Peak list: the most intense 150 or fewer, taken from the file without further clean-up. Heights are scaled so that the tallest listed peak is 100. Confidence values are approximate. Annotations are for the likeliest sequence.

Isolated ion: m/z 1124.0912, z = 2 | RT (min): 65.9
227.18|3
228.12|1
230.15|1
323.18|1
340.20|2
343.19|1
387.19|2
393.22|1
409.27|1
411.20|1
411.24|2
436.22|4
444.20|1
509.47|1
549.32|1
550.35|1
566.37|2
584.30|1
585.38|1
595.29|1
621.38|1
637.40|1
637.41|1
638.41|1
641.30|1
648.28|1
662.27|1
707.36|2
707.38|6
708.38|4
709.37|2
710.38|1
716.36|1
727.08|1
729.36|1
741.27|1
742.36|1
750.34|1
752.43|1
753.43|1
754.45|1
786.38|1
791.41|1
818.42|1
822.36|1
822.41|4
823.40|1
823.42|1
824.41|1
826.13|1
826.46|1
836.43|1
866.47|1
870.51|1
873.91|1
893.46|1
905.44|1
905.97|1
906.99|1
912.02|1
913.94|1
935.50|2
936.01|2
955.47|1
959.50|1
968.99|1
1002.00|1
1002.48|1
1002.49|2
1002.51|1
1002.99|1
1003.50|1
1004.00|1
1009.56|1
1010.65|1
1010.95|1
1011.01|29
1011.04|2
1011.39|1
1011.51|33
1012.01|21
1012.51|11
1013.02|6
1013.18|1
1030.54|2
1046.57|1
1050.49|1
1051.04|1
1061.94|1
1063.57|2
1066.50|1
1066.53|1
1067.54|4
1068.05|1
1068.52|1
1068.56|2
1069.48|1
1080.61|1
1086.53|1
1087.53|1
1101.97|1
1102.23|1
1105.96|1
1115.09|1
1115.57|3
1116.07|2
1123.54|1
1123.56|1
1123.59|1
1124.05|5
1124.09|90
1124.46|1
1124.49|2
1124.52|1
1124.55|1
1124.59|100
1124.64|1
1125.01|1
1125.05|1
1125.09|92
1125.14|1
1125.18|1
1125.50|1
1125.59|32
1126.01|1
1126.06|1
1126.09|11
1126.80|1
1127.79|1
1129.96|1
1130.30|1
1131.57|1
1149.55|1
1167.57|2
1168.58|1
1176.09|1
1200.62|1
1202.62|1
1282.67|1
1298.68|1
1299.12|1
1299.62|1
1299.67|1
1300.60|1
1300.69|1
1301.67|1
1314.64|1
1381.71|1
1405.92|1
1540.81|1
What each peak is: 436.22 (y4) | 549.32 (y5 +I) | 707.38 (y7 +TG) | 822.41 (y8 +D) | 935.50 (y9 +I) | 1066.53 (y10 +M) | 1167.57 (y11 +T) | 1381.71 (y13 +TL) | 1011.01 (y19++) | 1067.54 (y20++ +I) | 227.18 (b2 +II) | 566.37 (b5 +PNK) | 637.41 (b6 +A) | 752.43 (b7 +D) | 866.47 (b8 +N) | 1080.61 (b10 +TL) | 1540.81 (b14) | 1051.04 (b20++) | 230.15 (y2-H2O) | 1149.55 (y11-H2O) | 1002.00 (y19-H2O++) | 1002.49 (y19-NH3++) | 1063.57 (b10-NH3) | 1115.09 (precursor-H2O++) | 1115.57 (precursor-NH3++) | 1124.09 (precursor++) | 340.20 (internal PNK) | 411.24 (internal PNKA) | 638.41 (b6 isotope) | 708.38 (y7 isotope) | 823.42 (y8 isotope) | 1011.51 (y19++ isotope) | 1012.01 (y19++ 2nd isotope) | 1012.51 (y19++ 3rd isotope) | 1116.07 (precursor-NH3++ isotope) | 1168.58 (y11 isotope)
Interpretation: IIPNKADNTLTMIDTGIGMTK (almost certain)
Chemical formula: C96H167N25O32S2; Precursor error: +1.2 ppm; Bonds covered: 14 of 20; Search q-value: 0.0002; Order not shown by the fragments: P3-K5, T9-L10, T15-G16, G18-T20

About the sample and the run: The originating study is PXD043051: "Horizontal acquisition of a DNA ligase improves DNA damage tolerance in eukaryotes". Sample species: Adineta vaga. Sample conditions: material: whole animal soluble protein extract. Digested with trypsin. Run on timsTOF Pro.